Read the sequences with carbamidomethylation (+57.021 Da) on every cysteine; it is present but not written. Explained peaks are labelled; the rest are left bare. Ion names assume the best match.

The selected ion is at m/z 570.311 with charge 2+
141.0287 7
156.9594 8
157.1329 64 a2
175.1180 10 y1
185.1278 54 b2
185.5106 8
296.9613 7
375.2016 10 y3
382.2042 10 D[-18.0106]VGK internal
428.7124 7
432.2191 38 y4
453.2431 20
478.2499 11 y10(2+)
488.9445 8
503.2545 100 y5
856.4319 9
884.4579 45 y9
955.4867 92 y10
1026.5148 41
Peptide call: LAAD[-18.0106]VGKAGAER, probability 80%; or other, probability 20%
Measured neutral mass: 1138.607 Da

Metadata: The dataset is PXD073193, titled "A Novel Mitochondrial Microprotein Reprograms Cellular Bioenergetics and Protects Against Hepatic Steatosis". Sample source (organism): Homo sapiens. Sample conditions: extract: immunoprecipitate, in-gel tryptic digest. The digest was prepared with trypsin. The mass spectrometer used was Orbitrap Exploris 480, with HCD as the fragmentation method.